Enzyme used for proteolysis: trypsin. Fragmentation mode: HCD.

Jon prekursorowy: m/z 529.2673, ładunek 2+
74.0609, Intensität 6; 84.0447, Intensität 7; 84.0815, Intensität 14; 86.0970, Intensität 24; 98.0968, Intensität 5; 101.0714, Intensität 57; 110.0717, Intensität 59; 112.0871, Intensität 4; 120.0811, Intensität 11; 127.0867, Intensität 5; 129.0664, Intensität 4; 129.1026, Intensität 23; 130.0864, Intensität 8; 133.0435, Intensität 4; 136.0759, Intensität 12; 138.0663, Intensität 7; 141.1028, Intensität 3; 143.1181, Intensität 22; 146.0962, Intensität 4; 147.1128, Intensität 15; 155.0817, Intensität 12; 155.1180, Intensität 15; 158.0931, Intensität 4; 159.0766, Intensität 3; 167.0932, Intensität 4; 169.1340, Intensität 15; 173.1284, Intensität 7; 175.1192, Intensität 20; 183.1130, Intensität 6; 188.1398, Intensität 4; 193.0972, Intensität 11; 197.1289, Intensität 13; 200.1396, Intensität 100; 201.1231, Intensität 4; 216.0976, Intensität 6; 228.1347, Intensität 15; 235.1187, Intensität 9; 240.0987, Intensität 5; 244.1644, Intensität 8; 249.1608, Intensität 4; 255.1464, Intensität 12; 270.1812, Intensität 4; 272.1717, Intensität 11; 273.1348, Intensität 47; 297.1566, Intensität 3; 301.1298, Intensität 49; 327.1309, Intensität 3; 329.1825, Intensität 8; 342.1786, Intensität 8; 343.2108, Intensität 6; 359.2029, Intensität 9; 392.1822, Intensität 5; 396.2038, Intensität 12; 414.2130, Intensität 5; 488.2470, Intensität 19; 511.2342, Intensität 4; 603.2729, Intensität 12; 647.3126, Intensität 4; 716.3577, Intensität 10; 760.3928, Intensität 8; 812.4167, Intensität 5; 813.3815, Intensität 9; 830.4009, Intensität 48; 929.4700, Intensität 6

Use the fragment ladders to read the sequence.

Precursor (2+) at m/z 529.2673: neutral mass 1056.520 Da.

The y-ion series, read from the C-terminus, with a start of 19.018 (water plus a proton):
y1 175.1192: +156.1014 = R
y2 272.1717: +97.0525 = P
y3 359.2029: +87.0312 = S
y4 488.2470: +129.0441 = E
y5 603.2729: +115.0259 = D
y6 716.3577: +113.0848 = L/I
y7 830.4009: +114.0432 = N
y8 929.4700: +99.0691 = V
Gap between the last y ion and the whole peptide (MH+): 128.06 = A with the terminal +57.02

Starting from a proton (1.007), the b series reads from the N-terminus:
b1 129.0664: +128.0591 = A with the terminal +57.02
b2 228.1347: +99.0683 = V
b3 342.1786: +114.0439 = N

Calculated mass 1056.520 Da; matched peptide [Carbamidomethyl]-AVNLDESPR. The masses do not tell L from I, so that choice is not read from the ladders.

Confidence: 85%
Fragment ions: 84.0447 imm(E-H2O), 86.0970 imm(L/I), 101.0714 a(1), 112.0871 imm(R-NH3), 129.0664 b(1), 158.0931 y(1)-NH3, 175.1192 y(1), 200.1396 a(2), 228.1347 b(2), 255.1464 y(2)-NH3, 272.1717 y(2), 342.1786 b(3), 359.2029 y(3), 488.2470 y(4), 603.2729 y(5), 716.3577 y(6), 813.3815 y(7)-NH3, 830.4009 y(7), 929.4700 y(8)